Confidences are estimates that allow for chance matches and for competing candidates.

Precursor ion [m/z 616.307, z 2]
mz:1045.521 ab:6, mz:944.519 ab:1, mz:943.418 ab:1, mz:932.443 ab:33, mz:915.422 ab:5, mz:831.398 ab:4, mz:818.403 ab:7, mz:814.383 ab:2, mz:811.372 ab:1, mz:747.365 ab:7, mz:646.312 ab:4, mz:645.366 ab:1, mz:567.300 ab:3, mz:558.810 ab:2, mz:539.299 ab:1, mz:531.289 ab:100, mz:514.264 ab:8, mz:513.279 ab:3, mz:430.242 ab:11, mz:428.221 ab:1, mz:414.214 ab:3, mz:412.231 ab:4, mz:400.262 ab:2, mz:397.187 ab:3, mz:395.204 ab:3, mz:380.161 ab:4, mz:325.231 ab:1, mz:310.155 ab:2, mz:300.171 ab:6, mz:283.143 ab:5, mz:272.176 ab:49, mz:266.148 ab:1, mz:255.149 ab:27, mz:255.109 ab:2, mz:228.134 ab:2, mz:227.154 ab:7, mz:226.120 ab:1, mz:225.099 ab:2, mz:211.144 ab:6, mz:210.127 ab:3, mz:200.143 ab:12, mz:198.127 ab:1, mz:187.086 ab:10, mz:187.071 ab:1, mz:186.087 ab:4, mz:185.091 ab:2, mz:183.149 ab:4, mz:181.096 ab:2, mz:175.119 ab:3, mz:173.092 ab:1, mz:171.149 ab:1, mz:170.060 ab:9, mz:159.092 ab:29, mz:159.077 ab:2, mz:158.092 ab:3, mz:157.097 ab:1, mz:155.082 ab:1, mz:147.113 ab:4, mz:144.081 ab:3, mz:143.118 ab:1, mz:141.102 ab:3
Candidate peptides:
#1 WINATDPSART	secure
Formula: C53H82N16O18; Theoretical neutral mass: 1230.5993 Da; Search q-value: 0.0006; Precursor neutral mass: 1230.599 Da
Fragment assignments: 531.289 y5+ | 266.148 y5++ | 646.312 y6+ | 747.365 y7+ | 818.403 y8+ | 932.443 y9+ | 1045.521 y10+ | 300.171 b2+ | 414.214 b3+ | 513.279 y5-H2O+ | 514.264 y5-NH3+ | 915.422 y9-NH3+ | 397.187 b3-NH3+ | 272.176 a2+ | 155.082 int. AT-H2O | 157.097 int. PS-CO | 158.092 int. NA-CO | 159.077 int. SA | 173.092 int. AT | 185.091 int. PS | 186.087 int. NA | 228.134 int. IN | 412.231 int. PSAR | 159.092 Imm-W

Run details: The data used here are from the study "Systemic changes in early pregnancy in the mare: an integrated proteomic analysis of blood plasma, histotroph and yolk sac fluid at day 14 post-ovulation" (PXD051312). The material is from Equus caballus. The study examines systemic proteome changes in early equine pregnancy by comparing blood plasma from pregnant and non-pregnant Thoroughbred mares at day 14 after ovulation. Plasma results were aligned with proteomes of uterine fluid (histotroph) and conceptus yolk sac fluid from 14-day pregnant mares. Protease used: trypsin. Method used for fragmentation: HCD.